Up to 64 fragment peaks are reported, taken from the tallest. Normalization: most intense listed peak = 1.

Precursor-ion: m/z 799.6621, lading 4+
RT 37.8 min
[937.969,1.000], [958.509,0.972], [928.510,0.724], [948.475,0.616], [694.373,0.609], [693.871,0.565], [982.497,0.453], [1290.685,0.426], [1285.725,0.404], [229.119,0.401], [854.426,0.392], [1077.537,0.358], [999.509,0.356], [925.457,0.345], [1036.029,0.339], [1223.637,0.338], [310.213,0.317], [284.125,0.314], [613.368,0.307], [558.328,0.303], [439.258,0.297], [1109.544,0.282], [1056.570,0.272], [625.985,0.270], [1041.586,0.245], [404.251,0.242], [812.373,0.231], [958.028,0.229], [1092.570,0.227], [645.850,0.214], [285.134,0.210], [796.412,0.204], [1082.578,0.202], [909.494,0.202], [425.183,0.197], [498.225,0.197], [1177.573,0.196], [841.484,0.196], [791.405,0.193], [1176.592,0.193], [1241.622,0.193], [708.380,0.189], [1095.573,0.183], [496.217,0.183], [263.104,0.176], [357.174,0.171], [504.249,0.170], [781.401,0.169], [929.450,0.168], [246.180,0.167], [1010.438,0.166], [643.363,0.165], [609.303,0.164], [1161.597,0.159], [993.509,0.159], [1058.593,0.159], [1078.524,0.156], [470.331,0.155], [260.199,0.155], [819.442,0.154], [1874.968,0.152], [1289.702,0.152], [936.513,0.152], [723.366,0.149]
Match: SIANNVEFHLPVPADVDSPHFQTYIGTVK
ID confidence: highly likely
PTMs: none | Error: +4.9 ppm | Matched intensity: 24% | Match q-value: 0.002 | Measured neutral mass: 3194.619 Da
Fragment assignments: 246.180 y2 | 284.125 int PAD | 310.213 int LPV | 404.251 y4 | 645.850 y11²⁺ | 796.412 y14²⁺ | 909.494 y8 | 929.450 y17-NH3²⁺ | 937.969 y17²⁺ | 1036.029 y19²⁺ | 1056.570 y9 | 1092.570 y20²⁺ | 1176.592 y10-NH3 | 1290.685 y11

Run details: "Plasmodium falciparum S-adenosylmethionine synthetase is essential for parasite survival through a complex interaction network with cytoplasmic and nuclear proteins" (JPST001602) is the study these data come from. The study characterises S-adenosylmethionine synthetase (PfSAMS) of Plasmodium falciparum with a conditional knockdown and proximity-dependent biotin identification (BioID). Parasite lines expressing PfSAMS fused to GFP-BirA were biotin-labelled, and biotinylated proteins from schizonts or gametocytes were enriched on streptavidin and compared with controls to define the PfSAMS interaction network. Conditions of this sample: organism: Plasmodium falciparum; strain: NF54; extract: streptavidin pull-down of biotinylated proteins; method: nanoLC-MS/MS Orbitrap Exploris 480 DDA positive mode. Enzyme used for proteolysis: trypsin. Fragmentation = HCD.